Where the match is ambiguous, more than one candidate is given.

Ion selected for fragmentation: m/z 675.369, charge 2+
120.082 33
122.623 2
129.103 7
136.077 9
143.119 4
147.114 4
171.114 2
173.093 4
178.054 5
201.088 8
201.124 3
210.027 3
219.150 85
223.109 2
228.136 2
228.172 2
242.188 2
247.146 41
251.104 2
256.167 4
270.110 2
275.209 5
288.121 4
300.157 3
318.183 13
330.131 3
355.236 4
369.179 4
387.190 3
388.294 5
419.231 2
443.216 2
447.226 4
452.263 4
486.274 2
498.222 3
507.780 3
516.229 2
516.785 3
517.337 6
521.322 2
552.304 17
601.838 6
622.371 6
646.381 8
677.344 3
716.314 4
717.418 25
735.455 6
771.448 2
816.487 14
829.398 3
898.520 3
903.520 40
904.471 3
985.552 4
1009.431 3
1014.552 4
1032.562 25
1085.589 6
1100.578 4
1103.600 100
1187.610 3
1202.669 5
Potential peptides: {"FVAESVAEELKK": "confident, 99%"}
Calculated mass: 1348.7238 Da
Matched intensity: 84%
Cleavages seen: 11 of 11
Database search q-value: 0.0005
Protein match: uroporphyrinogen-III C-methyltransferase (cobA, Q1Q2H6)
Organism: Kuenenia stuttgartiensis
Measured neutral mass: 1348.723 Da
Marked peaks:
120.082 33 Imm-F
122.623 2 unassigned
129.103 7 y1-H2O
136.077 9 unassigned
143.119 4 int(VA-CO)
147.114 4 y1
171.114 2 int(VA)
173.093 4 int(AE-CO)
178.054 5 unassigned
201.088 8 int(AE)
201.124 3 unassigned
210.027 3 unassigned
219.150 85 a2
223.109 2 unassigned
228.136 2 unassigned
228.172 2 unassigned
242.188 2 int(LK)
247.146 41 b2
251.104 2 unassigned
256.167 4 unassigned
270.110 2 int(AES-H2O)
275.209 5 y2
288.121 4 int(AES)
300.157 3 int(VAE)
318.183 13 b3
330.131 3 int(AEE)
355.236 4 unassigned
369.179 4 unassigned
387.190 3 int(VAES)
388.294 5 y3
419.231 2 a4
443.216 2 int(AEEL)
447.226 4 b4
452.263 4 y8++
486.274 2 unassigned
498.222 3 unassigned
507.780 3 y9-H2O++
516.229 2 unassigned
516.785 3 y9++
517.337 6 y4
521.322 2 unassigned
552.304 17 y10++
601.838 6 y11++
622.371 6 unassigned
646.381 8 y5
677.344 3 unassigned
716.314 4 unassigned
717.418 25 y6
735.455 6 unassigned
771.448 2 unassigned
816.487 14 y7
829.398 3 unassigned
898.520 3 unassigned
903.520 40 y8
904.471 3 unassigned
985.552 4 unassigned
1009.431 3 unassigned
1014.552 4 y9-H2O
1032.562 25 y9
1085.589 6 y10-H2O
1100.578 4 unassigned
1103.600 100 y10
1187.610 3 unassigned
1202.669 5 y11

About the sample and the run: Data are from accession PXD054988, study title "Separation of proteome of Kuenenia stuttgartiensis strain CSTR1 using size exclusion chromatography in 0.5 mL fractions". Sample from Candidatus Kuenenia stuttgartensis. Experimental condition: run type: fraction series; strain: CSTR1; material: cell extract; extract: size exclusion fraction F17 (0.5 mL); fraction: F17. Protease: trypsin. The instrument was Orbitrap Fusion, and the fragmentation method was HCD.